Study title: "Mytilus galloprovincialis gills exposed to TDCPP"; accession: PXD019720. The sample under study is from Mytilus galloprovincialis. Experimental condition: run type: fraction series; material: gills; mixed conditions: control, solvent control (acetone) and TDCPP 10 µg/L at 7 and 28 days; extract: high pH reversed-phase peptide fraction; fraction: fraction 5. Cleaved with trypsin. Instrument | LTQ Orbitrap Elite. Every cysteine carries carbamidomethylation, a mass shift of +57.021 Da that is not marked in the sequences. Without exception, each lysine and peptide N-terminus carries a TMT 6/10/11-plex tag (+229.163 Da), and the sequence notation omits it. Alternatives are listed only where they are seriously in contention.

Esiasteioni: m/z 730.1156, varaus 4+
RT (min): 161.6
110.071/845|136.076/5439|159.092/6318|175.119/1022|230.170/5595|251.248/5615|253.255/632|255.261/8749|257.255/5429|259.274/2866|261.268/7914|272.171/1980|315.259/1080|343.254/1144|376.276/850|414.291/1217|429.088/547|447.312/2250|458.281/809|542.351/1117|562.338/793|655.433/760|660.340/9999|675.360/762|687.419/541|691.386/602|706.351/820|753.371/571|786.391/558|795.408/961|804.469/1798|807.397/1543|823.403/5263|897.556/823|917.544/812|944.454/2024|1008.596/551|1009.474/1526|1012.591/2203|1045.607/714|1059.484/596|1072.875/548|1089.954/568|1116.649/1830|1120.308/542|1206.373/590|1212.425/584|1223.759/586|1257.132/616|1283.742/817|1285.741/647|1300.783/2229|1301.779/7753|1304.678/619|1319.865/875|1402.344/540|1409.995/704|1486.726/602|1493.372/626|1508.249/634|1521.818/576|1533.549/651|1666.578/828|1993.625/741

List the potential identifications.
EVSDYWYSEIKDHTFGTEPR [99%]

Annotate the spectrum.
110.071 = imm H | 136.076 = imm Y | 159.092 = imm W | 175.119 = y1 | 230.170 = cleaved tag | 272.171 = y2 | 458.281 = b2 | 660.340 = b4 | 687.419 = internal-SEIK | 706.351 = y6 | 753.371 = y16+++ | 795.408 = a5 | 807.397 = y7 | 823.403 = b5 | 944.454 = y8 | 1009.474 = b6 | 1059.484 = y9

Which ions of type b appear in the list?
b2, b4, b5 and b6.

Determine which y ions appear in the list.
y1, y2, y6, y7, y8, y9 and y16.

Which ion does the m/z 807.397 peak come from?
m/z 807.397 is identified as y7, representing the last 7 residues (TFGTEPR), charge 1+.